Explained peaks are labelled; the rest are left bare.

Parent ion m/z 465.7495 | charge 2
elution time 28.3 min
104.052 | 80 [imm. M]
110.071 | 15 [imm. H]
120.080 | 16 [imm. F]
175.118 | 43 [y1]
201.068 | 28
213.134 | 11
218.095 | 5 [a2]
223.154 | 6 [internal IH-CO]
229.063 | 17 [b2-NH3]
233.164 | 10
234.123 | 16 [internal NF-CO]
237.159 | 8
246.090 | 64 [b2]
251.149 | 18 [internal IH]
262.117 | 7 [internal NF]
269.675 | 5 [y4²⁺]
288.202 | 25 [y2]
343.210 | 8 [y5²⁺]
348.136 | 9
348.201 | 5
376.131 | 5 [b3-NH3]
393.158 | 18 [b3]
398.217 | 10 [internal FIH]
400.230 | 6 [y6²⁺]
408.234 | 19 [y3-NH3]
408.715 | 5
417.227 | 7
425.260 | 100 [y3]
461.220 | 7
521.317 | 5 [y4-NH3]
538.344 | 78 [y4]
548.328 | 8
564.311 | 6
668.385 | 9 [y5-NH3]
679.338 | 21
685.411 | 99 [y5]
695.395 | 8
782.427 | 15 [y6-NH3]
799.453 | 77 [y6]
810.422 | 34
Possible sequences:
1. MNFIHLR, 99%
Molecular formula: C42H67N13O9S
Precursor error: -6.5 ppm
Intensity explained: 82%
Measured neutral mass: 929.484 Da

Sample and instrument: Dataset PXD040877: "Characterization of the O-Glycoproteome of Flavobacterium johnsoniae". Organism(s): Flavobacterium johnsoniae UW101. Experimental condition: strain: UW101; material: soluble fraction; extract: SDS-PAGE gel bands, trypsin digest. enzyme=trypsin. Which instrument? Orbitrap Fusion Lumos.